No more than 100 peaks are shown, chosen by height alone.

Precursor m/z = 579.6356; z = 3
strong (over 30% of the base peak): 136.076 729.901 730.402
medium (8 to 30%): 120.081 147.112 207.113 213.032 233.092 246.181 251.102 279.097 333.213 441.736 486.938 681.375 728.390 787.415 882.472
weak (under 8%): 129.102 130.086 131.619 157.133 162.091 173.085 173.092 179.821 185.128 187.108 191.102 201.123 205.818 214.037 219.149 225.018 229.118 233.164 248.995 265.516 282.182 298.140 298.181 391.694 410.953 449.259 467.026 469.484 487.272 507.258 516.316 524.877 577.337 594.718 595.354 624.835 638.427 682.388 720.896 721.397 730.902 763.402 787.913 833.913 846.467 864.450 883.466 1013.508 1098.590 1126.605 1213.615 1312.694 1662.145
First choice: YDPLRVETGEMLSVK
Assignment confidence: high, 99%
PTMs: none
Share of listed intensity explained: 65%
Bond coverage: 10 of 14
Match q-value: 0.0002
Protein's organism: Candidatus Thiodictyon
Precursor neutral mass: 1735.885 Da
Explained peaks: y13++ at 729.901, y13++ M+1 at 730.402, immonium Y at 136.076, a2 at 251.102, b2 at 279.097, y13+++ at 486.938, y12++ at 681.375, y2 at 246.181, y1 at 147.112, y3 at 333.213, y14++ at 787.415, y13+++ M+1 at 487.272, y1-NH3 at 130.086, y5 at 577.337, y1-H2O at 129.102, b9-H2O at 1013.508, y8 at 864.450, PLRVE internal at 595.354, VE internal at 229.118, b9-H2O++ at 507.258, y13-H2O++ M+1 at 721.397, y13-H2O++ at 720.896, y13++ M+2 at 730.902, y7 at 763.402, y14++ M+1 at 787.913, y11++ at 624.835, LS internal at 201.123, SV internal at 187.108

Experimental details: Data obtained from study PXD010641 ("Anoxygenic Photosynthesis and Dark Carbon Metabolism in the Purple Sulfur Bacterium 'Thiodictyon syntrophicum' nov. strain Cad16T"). This one is from Candidatus Thiodictyon syntrophicum str. Cad16. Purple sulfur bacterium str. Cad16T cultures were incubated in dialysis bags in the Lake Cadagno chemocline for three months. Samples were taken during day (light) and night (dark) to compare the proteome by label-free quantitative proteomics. The sample: strain: Cad16T; genome: GCA_002813775.1; material: cells from in situ dialysis bag culture; medium: autotrophic Pfennig's medium II; setting: Lake Cadagno chemocline, in situ. Cleavage enzyme: trypsin. Instrument used: Q Exactive. Fragmentation used: HCD.